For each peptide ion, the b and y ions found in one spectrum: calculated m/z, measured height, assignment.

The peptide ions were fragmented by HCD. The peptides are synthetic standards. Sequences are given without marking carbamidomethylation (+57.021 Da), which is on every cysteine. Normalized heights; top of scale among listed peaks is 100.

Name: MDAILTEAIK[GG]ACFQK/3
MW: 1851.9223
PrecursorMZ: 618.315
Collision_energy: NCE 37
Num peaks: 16
147.113 25 y1
247.075 100 b2
275.171 16 y2
318.112 74 b3
422.240 20 y3
431.196 7 b4
448.226 6 y6++
504.768 6 y7++
582.270 48 y4
653.308 87 y5
895.445 86 y6
1008.530 35 y7
1079.567 29 y8
1208.609 17 y9
1309.657 18 y10
1422.741 7 y11

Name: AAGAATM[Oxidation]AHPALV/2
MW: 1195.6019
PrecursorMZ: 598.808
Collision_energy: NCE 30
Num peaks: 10
143.081 46 b2
200.103 100 b3
271.140 60 b4
342.177 21 b5
399.260 34 y4
754.392 15 y7
855.439 51 y8
926.476 64 y9
997.514 19 y10
1054.535 51 y11

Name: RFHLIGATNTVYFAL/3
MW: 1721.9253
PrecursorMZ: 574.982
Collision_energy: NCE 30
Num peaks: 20
132.102 26 y1
203.139 28 y2
350.207 5 y3
362.716 2 b6++
398.235 5 b7++
441.236 3 b3
448.759 5 b8++
505.780 20 b9++
554.320 5 b4
556.304 100 b10++
605.838 45 b11++
667.404 10 b5
687.370 27 b12++
724.425 2 b6
760.904 4 b13++
795.462 4 b7
896.510 2 b8
1111.601 3 b10
1210.669 9 b11
1373.732 2 b12

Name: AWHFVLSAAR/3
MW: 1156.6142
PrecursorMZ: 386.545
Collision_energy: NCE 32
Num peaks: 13
175.119 26 y1
202.616 2 y4++
246.156 20 y2
258.124 1 b2
317.193 31 y3
395.183 41 b3
404.225 100 y4
450.756 2 y8++
517.309 21 y5
542.251 24 b4
616.378 3 y6
641.319 12 b5
763.446 5 y7

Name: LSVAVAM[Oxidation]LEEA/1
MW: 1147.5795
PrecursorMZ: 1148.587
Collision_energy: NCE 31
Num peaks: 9
201.123 8 b2
300.192 30 b3
371.229 100 b4
470.297 29 b5
541.334 45 b6
608.260 17 y5
688.370 41 b7
801.454 18 b8
930.496 18 b9

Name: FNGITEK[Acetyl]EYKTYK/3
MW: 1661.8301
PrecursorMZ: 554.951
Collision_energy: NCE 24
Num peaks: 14
147.113 3 y1
262.119 17 b2
319.140 6 b3
411.224 1 y3
501.269 7 y7++
565.790 7 y8++
616.314 81 y9++
672.856 9 y10++
701.367 100 y11++
702.382 4 y5
758.388 40 y12++
831.425 1 y6
1001.530 1 y7
1231.620 3 y9

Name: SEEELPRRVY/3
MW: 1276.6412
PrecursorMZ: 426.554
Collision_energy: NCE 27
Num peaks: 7
182.081 4 y1
217.082 10 b2
345.706 4 y5++
402.248 9 y6++
466.769 13 y7++
531.291 100 y8++
595.812 28 y9++

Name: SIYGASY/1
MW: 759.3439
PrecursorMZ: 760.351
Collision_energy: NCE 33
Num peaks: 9
182.081 37 y1
201.123 70 b2
269.113 100 y2
340.150 12 y3
364.187 15 b3
397.172 9 y4
421.208 34 b4
492.245 11 b5
560.235 25 y5

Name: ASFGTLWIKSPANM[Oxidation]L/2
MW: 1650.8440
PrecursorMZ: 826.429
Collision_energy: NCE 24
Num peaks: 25
159.076 2 b2
279.137 30 y2
306.145 5 b3
363.166 7 b4
393.180 21 y3
464.217 16 y4
561.270 53 y5
577.298 30 b6
648.302 37 y6
673.860 5 y12++
687.364 7 b13++
747.395 16 y13++
760.882 40 b14++
763.377 33 b7
776.397 86 y7
876.461 28 b8
889.481 74 y8
1004.556 5 b9
1075.560 100 y9
1091.588 28 b10
1188.641 30 y10
1259.678 16 b12
1289.692 9 y11
1346.714 12 y12
1373.721 14 b13

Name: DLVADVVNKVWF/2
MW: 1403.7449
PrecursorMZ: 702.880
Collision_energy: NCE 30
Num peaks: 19
166.086 61 y1
229.118 10 b2
328.187 47 b3
352.166 51 y2
399.224 15 b4
514.251 35 b5
579.329 9 y4
613.319 32 b6
620.340 11 b11++
693.372 24 y5
712.388 18 b7
792.440 23 y6
826.430 9 b8
891.509 10 y7
954.525 27 b9
1006.536 18 y8
1053.594 100 b10
1077.573 11 y9
1239.673 9 b11

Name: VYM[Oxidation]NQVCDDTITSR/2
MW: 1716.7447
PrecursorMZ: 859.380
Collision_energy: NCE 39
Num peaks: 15
175.119 44 y1
262.151 25 y2
263.139 34 b2
363.199 41 y3
410.174 13 b3
476.283 19 y4
524.217 8 b4
577.330 100 y5
652.276 4 b5
692.357 61 y6
807.384 23 y7
967.415 77 y8
1066.483 45 y9
1194.542 9 y10
1308.585 17 y11

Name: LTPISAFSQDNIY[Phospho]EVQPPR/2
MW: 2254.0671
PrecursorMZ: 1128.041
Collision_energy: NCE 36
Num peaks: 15
175.119 19 y1
215.139 5 b2
272.172 8 y2
312.192 6 b3
369.224 100 y3
497.283 17 y4
596.352 14 y5
725.394 10 y6
968.424 20 y7
1081.508 10 y8
1195.551 28 y9
1310.578 18 y10
1525.668 20 y12
1672.737 8 y13
1830.806 3 y15

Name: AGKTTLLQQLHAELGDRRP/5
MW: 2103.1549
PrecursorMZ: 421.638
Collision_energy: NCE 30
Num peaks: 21
129.066 14 b2
214.640 56 y3++
257.161 12 b3
350.853 49 y9+++
357.206 37 y6++
358.208 14 b4
388.548 7 y10+++
421.728 23 y7++
428.273 28 y3
457.246 81 y8++
459.256 56 b5
473.920 9 y12+++
511.615 19 y13+++
525.776 100 y9++
549.309 9 y14+++
572.340 58 b6
582.318 81 y10++
646.347 91 y11++
710.376 56 y12++
766.918 28 y13++
823.460 7 y14++

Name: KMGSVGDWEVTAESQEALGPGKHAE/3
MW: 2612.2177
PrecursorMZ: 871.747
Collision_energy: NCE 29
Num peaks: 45
148.060 11 y1
219.098 10 y2
260.143 4 b2
317.164 5 b3
319.666 6 y6++
348.177 8 y7++
356.156 35 y3
404.719 12 y8++
431.200 4 b8++
440.238 11 y9++
495.721 8 b9++
503.265 11 b5
541.273 7 y5
545.255 6 b10++
560.286 10 b6
595.779 11 b11++
612.304 13 y12++
631.298 7 b12++
638.326 47 y6
675.313 18 b7
695.347 100 y7
695.819 11 b13++
712.344 8 y14++
739.335 5 b14++
762.868 8 y15++
803.364 6 b15++
808.431 34 y8
812.402 8 y16++
861.392 17 b8
867.886 24 b16++
879.468 35 y9
903.404 8 b17++
990.435 39 b9
1008.511 25 y10
1055.987 7 y20++
1089.503 33 b10
1105.522 8 y21++
1136.569 6 y11
1177.548 16 y23++
1190.551 12 b11
1223.601 17 y12
1261.588 8 b12
1352.644 6 y13
1390.631 6 b13
1423.681 5 y14